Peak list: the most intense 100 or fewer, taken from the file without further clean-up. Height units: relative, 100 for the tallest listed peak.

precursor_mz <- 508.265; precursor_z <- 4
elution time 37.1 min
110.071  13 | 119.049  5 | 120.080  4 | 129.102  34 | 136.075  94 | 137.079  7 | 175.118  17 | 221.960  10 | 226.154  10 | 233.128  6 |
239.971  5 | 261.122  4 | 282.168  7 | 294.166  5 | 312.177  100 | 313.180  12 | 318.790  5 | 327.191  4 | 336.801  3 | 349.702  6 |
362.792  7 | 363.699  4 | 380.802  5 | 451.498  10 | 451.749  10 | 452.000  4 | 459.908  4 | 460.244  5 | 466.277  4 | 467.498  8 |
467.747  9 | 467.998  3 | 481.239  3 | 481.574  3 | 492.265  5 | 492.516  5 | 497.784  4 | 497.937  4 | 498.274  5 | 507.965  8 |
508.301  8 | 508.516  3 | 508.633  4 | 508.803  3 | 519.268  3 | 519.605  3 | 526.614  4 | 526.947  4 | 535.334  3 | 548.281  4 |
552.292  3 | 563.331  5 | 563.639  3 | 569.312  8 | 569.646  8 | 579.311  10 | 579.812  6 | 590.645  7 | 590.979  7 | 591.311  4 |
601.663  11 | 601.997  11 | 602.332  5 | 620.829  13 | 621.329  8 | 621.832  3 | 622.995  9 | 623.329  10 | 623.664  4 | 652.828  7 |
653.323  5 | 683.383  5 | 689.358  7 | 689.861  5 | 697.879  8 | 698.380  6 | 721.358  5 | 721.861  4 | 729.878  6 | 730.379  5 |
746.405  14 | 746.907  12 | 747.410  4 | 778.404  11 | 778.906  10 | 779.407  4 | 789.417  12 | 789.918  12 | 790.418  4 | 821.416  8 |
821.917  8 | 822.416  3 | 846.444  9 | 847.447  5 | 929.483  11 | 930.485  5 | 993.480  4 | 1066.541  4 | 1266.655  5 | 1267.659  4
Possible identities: {"YPKSLHM[+15.9949]YANRLLDHR": "very high, 99%"}
Molecular formula: C90H140N28O24S; Monoisotopic mass: 2029.0316 Da; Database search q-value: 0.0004; From protein: Apolipoprotein B-100 (APOB, P04114); Residues the ladder does not order: S4-L5, A9-R11, L12-D14
Fragment matches: y1 175.12, y2 312.18, y5^2 327.19, y8^2 497.78, y9^2 579.31, y10^2 652.83, y11^2 721.36, y11^3 481.24, y13^2 821.42, y14^3 590.65, y15^3 623.00, y15^4 467.50, b2 261.12, b6^2 363.70, y2-H2O 294.17, y10-CH4SO^2 620.83, y11-CH4SO^2 689.36, y13-CH4SO^2 789.42, a2 233.13, precursor-CH4SO^4 492.27, internal PK 226.15, internal KSLH 466.28, internal PKSLH 563.33, H immonium 110.07, Y immonium 136.08, Y immonium M+1 137.08, y2 M+1 313.18, y15^4 M+1 467.75, y15^4 M+2 468.00, y11^3 M+1 481.57, precursor-CH4SO^4 M+1 492.52, y9^2 M+1 579.81, y14^3 M+1 590.98, y14^3 M+2 591.31, y10-CH4SO^2 M+1 621.33, y10-CH4SO^2 M+2 621.83, y15^3 M+1 623.33, y15^3 M+2 623.66, y11-CH4SO^2 M+1 689.86, y11^2 M+1 721.86, y13-CH4SO^2 M+1 789.92, y13-CH4SO^2 M+2 790.42, y13^2 M+1 821.92, y13^2 M+2 822.42

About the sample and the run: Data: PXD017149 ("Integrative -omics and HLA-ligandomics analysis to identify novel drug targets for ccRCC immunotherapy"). In terms of species, the sample is from Homo sapiens. Sample details: material: tumor tissue; clinical group: clear cell renal cell carcinoma; extract: HLA class II peptides (Tü39 and L243 immunoprecipitation). No protease digestion was performed before the peptides were measured. The spectra come from LTQ Orbitrap, and fragmentation was by HCD.